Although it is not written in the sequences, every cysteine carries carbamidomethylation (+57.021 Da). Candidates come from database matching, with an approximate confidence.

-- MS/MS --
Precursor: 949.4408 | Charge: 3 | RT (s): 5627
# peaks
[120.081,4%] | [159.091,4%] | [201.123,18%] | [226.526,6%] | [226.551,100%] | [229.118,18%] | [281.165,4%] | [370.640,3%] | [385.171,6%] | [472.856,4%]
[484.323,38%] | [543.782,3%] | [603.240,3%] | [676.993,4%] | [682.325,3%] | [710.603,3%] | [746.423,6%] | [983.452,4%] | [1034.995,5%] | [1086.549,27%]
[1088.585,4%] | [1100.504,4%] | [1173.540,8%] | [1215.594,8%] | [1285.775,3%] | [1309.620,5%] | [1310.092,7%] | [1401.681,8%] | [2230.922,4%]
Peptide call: VESSVFEGWGTEHWEPQDFDPVLR
Confidence: probable
Modified residues: none
Formula: C130H180N32O41
Calculated mass: 2845.2984 Da
Error: +0.8 ppm
Cleavages seen: 7 of 23
Source protein: Coronin (FOMPIDRAFT_1026006, S8DUH9)
Residues: 119-142
Residues the ladder does not order: V1-E2, S3-E7, G8-H13, P16-D18, F19-D20, P21-R24
Assigned peaks:
mz,ion
120.08,imm. F
159.09,imm. W
201.12,a2
229.12,b2
385.17,b4-H2O
484.32,y4
543.78,y9^2
603.24,internal PQDFD
746.42,y6
1035.00,y17^2
1086.55,y9
1215.59,y10
1309.62,y22^2
1401.68,y11
2230.92,b19-NH3

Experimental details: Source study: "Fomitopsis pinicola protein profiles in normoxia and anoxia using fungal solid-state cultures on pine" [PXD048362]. The sample material stems from Fomitopsis pinicola. Protease used: trypsin. MS instrument: Orbitrap Exploris 480.